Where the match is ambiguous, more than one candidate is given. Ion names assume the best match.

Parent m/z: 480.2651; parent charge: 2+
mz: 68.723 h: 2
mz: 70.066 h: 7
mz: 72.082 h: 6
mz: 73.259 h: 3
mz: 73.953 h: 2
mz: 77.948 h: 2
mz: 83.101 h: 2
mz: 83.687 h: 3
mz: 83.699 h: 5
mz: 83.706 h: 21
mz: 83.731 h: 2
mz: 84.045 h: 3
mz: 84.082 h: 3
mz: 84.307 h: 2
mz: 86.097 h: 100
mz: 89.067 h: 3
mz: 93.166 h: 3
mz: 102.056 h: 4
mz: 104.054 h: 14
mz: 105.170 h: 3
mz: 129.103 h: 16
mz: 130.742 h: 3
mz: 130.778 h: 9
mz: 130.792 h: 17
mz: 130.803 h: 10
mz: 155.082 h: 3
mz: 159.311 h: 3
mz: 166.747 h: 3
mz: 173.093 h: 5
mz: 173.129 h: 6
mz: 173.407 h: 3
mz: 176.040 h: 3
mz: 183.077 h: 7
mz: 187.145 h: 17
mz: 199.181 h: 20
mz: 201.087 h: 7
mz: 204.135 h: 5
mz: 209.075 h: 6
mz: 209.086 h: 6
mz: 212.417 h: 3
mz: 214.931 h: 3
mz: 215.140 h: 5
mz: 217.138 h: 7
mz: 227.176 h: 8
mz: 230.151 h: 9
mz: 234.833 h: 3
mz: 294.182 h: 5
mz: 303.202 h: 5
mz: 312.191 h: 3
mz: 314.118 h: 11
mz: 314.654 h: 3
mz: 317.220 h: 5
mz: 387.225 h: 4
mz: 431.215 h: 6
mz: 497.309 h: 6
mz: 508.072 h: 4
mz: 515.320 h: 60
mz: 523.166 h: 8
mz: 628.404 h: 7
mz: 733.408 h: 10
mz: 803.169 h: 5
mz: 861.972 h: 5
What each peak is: {"86.10": "imm(L/I)", "515.32": "y5", "187.15": "int TL-28", "129.10": "y1-18", "104.05": "imm(M)", "314.12": "b3-18", "628.40": "y6", "70.07": "imm(P)", "183.08": "b2-18", "201.09": "b2", "497.31": "y5-18", "173.09": "a2", "294.18": "int LPT-18", "317.22": "y3", "215.14": "int TL", "204.14": "y2", "102.06": "a1", "312.19": "int LPT", "84.05": "imm(E-18)", "84.08": "imm(K-17)"}
Best candidate: EAMLPTLGK - near certain
PTMs: none; Calculated monoisotopic mass: 958.5158 Da; Precursor mass error: -0.1 ppm; Intensity explained: 56%; Cleavages seen: 5 of 8; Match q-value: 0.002; Protein: E3 ubiquitin-protein ligase MIB1 (MIB1, Q86YT6); Observed mass: 958.516 Da; Residues whose order the peaks leave open: E1-A2, P5-T6, G8-K9

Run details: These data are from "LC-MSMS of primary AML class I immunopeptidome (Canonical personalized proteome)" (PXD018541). Species of origin: Homo sapiens. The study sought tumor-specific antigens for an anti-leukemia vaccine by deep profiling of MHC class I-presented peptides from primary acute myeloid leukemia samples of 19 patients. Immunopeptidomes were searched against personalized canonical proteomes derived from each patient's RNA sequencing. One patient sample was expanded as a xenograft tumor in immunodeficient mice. The samples were not digested with a protease. MS instrument: Q Exactive HF.